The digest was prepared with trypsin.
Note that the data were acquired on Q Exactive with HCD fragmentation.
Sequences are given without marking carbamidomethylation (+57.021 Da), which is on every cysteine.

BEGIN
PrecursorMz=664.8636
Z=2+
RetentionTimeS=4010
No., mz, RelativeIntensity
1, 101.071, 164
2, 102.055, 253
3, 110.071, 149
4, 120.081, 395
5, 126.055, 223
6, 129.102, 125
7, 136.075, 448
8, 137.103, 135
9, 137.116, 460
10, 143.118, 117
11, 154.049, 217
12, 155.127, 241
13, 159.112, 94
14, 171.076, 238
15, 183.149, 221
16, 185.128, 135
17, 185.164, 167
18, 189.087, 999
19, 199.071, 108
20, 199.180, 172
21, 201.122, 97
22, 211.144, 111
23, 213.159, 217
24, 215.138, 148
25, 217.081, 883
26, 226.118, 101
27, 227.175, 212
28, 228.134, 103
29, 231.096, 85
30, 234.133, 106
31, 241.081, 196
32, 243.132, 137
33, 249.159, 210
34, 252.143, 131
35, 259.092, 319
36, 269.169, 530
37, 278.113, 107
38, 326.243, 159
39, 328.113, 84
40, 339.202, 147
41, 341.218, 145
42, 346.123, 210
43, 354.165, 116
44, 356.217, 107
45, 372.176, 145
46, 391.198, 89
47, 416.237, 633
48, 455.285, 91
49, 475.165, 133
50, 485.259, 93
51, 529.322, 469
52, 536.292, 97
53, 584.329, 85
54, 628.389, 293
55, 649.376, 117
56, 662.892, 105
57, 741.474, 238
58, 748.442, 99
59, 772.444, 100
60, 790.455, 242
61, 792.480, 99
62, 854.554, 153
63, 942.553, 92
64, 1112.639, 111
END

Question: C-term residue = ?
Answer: K = lysine.

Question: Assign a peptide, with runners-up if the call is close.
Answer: SEEELLVIFNK[+8.0142]
How sure: firm
Other contenders: -

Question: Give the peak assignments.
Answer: 155.13 (y1 +K[+8.0142]), 269.17 (y2 +N), 416.24 (y3 +F), 529.32 (y4 +I), 628.39 (y5 +V), 741.47 (y6 +L), 854.55 (y7 +L), 1112.64 (y9 +EE), 217.08 (b2 +SE), 346.12 (b3 +E), 475.17 (b4 +E), 137.12 (y1-H2O), 252.14 (y2-NH3), 199.07 (b2-H2O), 328.11 (b3-H2O), 189.09 (a2), 185.16 (internal LV-CO), 199.18 (internal LL-CO), 213.16 (internal LV), 215.14 (internal EL-CO), 227.18 (internal LL), 231.10 (internal EE-CO), 241.08 (internal EE-H2O), 243.13 (internal EL), 259.09 (internal EE), 326.24 (internal LLV), 354.17 (internal EEL-H2O), 356.22 (internal ELL), 372.18 (internal EEL), 455.29 (internal ELLV), 485.26 (internal EELL), 102.06 (imm. E), 120.08 (imm. F)

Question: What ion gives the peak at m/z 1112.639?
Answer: Peak at m/z 1112.639, assigned y9: the last 9 residues (EELLVIFNK), charge 1+.

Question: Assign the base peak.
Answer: The signal at m/z 189.087 is annotated a2: the first 2 residues (SE), charge 1+, minus CO.